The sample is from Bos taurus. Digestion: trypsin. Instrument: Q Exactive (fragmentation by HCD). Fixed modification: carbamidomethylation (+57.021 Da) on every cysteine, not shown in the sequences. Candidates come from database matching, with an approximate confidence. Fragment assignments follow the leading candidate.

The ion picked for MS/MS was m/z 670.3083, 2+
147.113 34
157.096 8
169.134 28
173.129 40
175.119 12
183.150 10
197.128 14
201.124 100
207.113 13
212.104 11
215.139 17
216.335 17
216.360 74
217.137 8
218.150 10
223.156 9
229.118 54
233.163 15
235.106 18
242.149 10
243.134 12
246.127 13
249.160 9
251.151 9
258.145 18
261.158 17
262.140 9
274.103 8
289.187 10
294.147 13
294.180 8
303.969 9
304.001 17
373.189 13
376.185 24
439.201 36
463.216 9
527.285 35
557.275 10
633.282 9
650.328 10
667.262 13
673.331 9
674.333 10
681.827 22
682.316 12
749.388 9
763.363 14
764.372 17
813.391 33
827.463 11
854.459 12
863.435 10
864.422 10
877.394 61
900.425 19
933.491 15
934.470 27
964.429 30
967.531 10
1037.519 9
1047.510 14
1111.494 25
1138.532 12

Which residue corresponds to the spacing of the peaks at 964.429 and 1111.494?
Delta = 147.065; match: phenylalanine (F) (residue mass 147.068).

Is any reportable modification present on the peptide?
Yes, it has oxidation on M10.

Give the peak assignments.
- y1 +K, 147.113
- y2 +M(+15.99), 294.147
- y5 +EED, 667.262
- y7 +PL, 877.394
- y7++, 439.201
- y8 +S, 964.429
- y9 +F, 1111.494
- b2 +DI, 229.118
- b3 +F, 376.185
- b4 +S, 463.216
- y7-CH4SO, 813.391
- y8-CH4SO, 900.425
- a2, 201.124

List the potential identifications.
DIFSPLEEDM(+15.99)K
Estimated probability: 99%

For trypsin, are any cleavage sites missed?
None present.